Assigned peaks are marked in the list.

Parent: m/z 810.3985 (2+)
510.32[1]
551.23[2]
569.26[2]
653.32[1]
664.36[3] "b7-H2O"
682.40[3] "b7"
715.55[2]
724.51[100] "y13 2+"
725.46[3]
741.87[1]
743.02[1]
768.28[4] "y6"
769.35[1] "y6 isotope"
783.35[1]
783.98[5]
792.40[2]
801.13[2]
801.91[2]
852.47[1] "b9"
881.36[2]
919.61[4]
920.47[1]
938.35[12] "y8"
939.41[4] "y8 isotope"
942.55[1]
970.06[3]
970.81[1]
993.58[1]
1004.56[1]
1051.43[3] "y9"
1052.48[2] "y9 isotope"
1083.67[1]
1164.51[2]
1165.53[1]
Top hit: TAPGELIGLDEYADR
P(correct): 99%
Elemental formula: C70H110N18O26 | Precursor mass error: -0.9 ppm | Matched intensity: 75% | Cleavages seen: 4 of 14

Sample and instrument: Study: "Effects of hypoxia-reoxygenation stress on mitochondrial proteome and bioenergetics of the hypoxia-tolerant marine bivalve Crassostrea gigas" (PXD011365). Derived from Magallana gigas. Gill mitochondria isolated; total proteins separated by 1D PAGE and in-gel trypsin digested (LTQ Orbitrap Classic), or phosphoproteins enriched with Pro-Q Diamond, short 1D PAGE cleanup, in-gel digestion, StageTips; C18 nanoLC, data-dependent CID MS/MS on LTQ Orbitrap Velos. Sample details: material: gill mitochondria; extract: phosphoprotein-enriched mitochondrial proteins. Proteins were digested with trypsin. Fragments were measured at unit resolution, so match them within 0.5 m/z.